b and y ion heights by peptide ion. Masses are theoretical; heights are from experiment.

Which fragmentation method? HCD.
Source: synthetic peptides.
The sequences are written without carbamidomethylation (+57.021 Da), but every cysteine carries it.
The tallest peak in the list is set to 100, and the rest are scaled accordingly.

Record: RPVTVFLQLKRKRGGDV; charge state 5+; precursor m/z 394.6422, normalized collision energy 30
118.09 = 16% = y1, 254.16 = 73% = b2, 353.23 = 59% = b3, 386.24 = 3% = y10^3+, 423.93 = 7% = y11^3+,
454.28 = 28% = b4, 458.28 = 5% = y8^2+, 472.95 = 30% = y12^3+, 514.82 = 18% = y9^2+, 553.35 = 5% = b5,
578.85 = 66% = y10^2+, 635.39 = 100% = y11^2+, 700.41 = 11% = b6, 708.93 = 89% = y12^2+, 758.46 = 6% = y13^2+

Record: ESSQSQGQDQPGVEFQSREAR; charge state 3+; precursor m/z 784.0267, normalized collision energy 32
175.12 = 10% = y1, 217.08 = 8% = b2, 246.16 = 14% = y2, 432.17 = 3% = b4, 447.23 = 7% = y7^2+,
511.75 = 9% = y8^2+, 519.20 = 3% = b5, 589.80 = 7% = y10^2+, 638.33 = 64% = y11^2+, 702.35 = 57% = y12^2+,
759.87 = 22% = y13^2+, 823.90 = 13% = y14^2+, 852.41 = 100% = y15^2+, 893.46 = 4% = y7, 916.44 = 28% = y16^2+,
959.95 = 59% = y17^2+, 1023.98 = 5% = y18^2+, 1067.50 = 9% = y19^2+

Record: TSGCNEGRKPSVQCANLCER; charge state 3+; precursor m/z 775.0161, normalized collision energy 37
175.12 = 51% = y1, 189.09 = 37% = b2, 304.16 = 14% = y2, 464.19 = 19% = y3, 577.28 = 21% = y4,
691.32 = 54% = y5, 731.35 = 12% = y12^2+, 762.36 = 55% = y6, 837.91 = 47% = y14^2+, 902.43 = 43% = y15^2+,
922.39 = 100% = y7, 959.45 = 55% = y16^2+, 990.44 = 24% = b9, 1039.47 = 16% = y17^2+, 1050.45 = 72% = y8,
1067.98 = 69% = y18^2+, 1111.50 = 21% = y19^2+, 1149.51 = 20% = y9, 1236.55 = 14% = y10, 1333.60 = 33% = y11

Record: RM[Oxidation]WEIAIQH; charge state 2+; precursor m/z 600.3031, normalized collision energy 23
156.08 = 82% = y1, 284.14 = 23% = y2, 397.22 = 8% = y3, 402.20 = 9% = b6^2+, 458.74 = 11% = b7^2+,
468.26 = 9% = y4, 522.77 = 3% = b8^2+, 581.34 = 5% = y5, 619.27 = 7% = b4, 732.35 = 12% = b5,
803.39 = 26% = b6, 916.47 = 55% = b7, 1044.53 = 100% = b8

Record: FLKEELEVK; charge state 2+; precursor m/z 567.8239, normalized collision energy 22
147.11 = 21% = y1, 246.18 = 66% = y2, 261.16 = 29% = b2, 375.22 = 4% = y3, 389.25 = 8% = b3,
437.75 = 100% = y7^2+, 445.24 = 3% = b7^2+, 488.31 = 9% = y4, 494.29 = 30% = y8^2+, 518.30 = 8% = b4,
617.35 = 9% = y5, 647.34 = 8% = b5, 746.39 = 44% = y6, 760.42 = 5% = b6, 874.49 = 78% = y7,
889.47 = 53% = b7, 987.57 = 5% = y8, 988.53 = 21% = b8

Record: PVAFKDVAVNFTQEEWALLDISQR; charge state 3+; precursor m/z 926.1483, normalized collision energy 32
175.12 = 20% = y1, 197.13 = 26% = b2, 268.17 = 27% = b3, 303.18 = 15% = y2, 390.21 = 50% = y3,
415.23 = 13% = b4, 503.29 = 73% = y4, 521.29 = 11% = b10^2+, 543.33 = 7% = b5, 594.82 = 9% = b11^2+,
618.32 = 83% = y5, 645.35 = 5% = b12^2+, 658.36 = 12% = b6, 709.38 = 8% = b13^2+, 731.40 = 97% = y6,
757.42 = 23% = b7, 773.90 = 11% = b14^2+, 828.46 = 28% = b8, 838.42 = 13% = b15^2+, 844.49 = 99% = y7,
915.53 = 100% = y8, 927.53 = 39% = b9, 966.98 = 7% = b17^2+, 1041.57 = 16% = b10, 1101.61 = 72% = y9,
1188.64 = 13% = b11, 1230.65 = 36% = y10, 1289.69 = 7% = b12, 1290.66 = 5% = y22^2+, 1359.69 = 26% = y11,
1417.75 = 4% = b13, 1487.75 = 16% = y12, 1588.80 = 8% = y13, 1675.83 = 4% = b15

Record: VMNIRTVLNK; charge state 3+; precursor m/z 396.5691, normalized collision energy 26
147.11 = 9% = y1, 231.12 = 3% = b2, 261.16 = 8% = y2, 358.20 = 1% = b6^2+, 374.24 = 4% = y3,
422.27 = 6% = y7^2+, 479.30 = 61% = y8^2+, 544.82 = 100% = y9^2+, 574.36 = 1% = y5, 715.39 = 4% = b6,
730.46 = 1% = y6, 843.54 = 1% = y7

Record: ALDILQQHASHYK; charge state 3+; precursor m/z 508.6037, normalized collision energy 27
147.11 = 2% = y1, 185.13 = 13% = b2, 300.16 = 9% = b3, 310.18 = 5% = y2, 413.24 = 1% = b4,
447.24 = 1% = y3, 499.74 = 3% = y8^2+, 534.27 = 3% = y4, 556.29 = 26% = y9^2+, 605.30 = 3% = y5,
612.83 = 21% = y10^2+, 670.34 = 100% = y11^2+, 726.88 = 7% = y12^2+, 742.36 = 6% = y6, 870.42 = 5% = y7,
998.48 = 4% = y8, 1111.56 = 2% = y9